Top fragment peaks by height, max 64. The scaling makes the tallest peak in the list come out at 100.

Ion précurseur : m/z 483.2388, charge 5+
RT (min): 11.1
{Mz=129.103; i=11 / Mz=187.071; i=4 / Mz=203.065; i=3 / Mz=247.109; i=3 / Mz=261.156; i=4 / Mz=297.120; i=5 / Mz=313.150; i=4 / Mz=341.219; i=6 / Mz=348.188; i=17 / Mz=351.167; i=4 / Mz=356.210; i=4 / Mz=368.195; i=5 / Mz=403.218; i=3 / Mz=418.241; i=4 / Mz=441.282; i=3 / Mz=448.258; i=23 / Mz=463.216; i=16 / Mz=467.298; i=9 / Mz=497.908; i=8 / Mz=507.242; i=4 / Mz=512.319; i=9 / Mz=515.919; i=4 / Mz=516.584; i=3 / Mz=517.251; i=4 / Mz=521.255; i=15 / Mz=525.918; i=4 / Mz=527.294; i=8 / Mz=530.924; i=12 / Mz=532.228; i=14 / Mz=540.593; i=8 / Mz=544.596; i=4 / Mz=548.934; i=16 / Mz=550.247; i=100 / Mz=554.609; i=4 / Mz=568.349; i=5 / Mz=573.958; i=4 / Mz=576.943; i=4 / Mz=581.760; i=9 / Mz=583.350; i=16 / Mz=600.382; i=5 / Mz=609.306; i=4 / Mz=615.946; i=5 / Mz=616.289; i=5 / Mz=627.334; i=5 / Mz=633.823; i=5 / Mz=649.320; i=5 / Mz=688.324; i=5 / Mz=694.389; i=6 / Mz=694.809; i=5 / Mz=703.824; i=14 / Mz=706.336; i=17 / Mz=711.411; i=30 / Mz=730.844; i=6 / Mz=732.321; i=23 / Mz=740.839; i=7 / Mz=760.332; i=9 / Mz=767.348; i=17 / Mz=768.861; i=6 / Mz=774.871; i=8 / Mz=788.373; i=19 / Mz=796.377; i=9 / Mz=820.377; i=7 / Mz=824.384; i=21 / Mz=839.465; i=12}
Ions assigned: 261.156 = y2+ | 348.188 = y3+ | 463.216 = y4+ | 550.247 = y5+ | 649.320 = y6+ | 706.336 = y7+ | 129.103 = y1-H2O+ | 688.324 = y7-H2O+ | 788.373 = y8-NH3+ | 297.120 = b3-NH3+ | 581.760 = b10-H2O++ | 341.219 = int IAVG
Candidate peptides: {"QNAVEKDEEHKDIAVGVSDSNK": "90%"}
Precursor mass error: +0.5 ppm; Share of listed intensity explained: 34%; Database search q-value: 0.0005; Protein match: C2H2-type domain-containing protein (PPAR00522_LOCUS6609, A0A6U0V2M0); Residues: 486-507; Measured neutral mass: 2411.158 Da

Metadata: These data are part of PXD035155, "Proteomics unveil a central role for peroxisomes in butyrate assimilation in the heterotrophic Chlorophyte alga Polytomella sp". Sample from Polytomella sp. SAG 198.80. Sample details: strain: SAG 198.80; material: cells; medium: HAP medium with acetate (1 gC/L); time: exponential growth phase. Digestion: trypsin. These spectra were measured on Q Exactive HF.